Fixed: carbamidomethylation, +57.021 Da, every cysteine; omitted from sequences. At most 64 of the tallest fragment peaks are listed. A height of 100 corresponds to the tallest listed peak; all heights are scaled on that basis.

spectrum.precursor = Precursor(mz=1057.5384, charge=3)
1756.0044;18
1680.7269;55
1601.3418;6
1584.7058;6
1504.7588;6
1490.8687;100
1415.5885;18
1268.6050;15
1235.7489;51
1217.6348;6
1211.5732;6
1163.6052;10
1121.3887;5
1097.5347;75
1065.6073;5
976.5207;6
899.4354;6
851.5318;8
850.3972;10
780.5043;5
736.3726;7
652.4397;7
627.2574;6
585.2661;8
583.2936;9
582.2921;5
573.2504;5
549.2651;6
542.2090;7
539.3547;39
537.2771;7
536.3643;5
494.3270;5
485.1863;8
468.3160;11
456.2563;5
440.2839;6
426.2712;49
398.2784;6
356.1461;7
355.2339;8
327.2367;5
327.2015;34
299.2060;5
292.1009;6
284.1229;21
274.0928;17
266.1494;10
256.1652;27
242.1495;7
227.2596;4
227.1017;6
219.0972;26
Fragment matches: y2 (219.0972), PE internal (227.1017), LQ internal (242.1495), b3 (256.1652), PPA internal (266.1494), GPE internal (284.1229), a4 (299.2060), b4 (327.2015), LLQ internal (355.2339), PEE internal (356.1461), a5 (398.2784), b5 (426.2712), ALDR internal (456.2563), PEEE internal (485.1863), b6 (539.3547), PSGSQQ internal (585.2661), PEEEAA internal (627.2574), b7 (652.4397), b8 (780.5043), b9 (851.5318), b12 (1235.7489), y14 (1415.5885), b15 (1490.8687), y17 (1680.7269), b18 (1756.0044)
Putative IDs:
#1 ALAAVLLQALDRPASPPAPSGSQQGPEEEAAE [90%]
Calculated monoisotopic mass: 3169.5891 Da
From protein: Neurosecretory protein VGF (VGF, O15240)
Measured neutral mass: 3169.593 Da
Residues the ladder does not order: A1-A3, L10-R12, P13-S15, P16-A18, P19-A30, A31-E32

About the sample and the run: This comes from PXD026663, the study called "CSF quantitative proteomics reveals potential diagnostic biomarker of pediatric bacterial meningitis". Taxonomy: Homo sapiens. The peptides come from proteins digested with trypsin. Acquisition instrument: Q Exactive. The peak lists were processed by MaxQuant, which moves fragments of known charge to their 1+ m/z.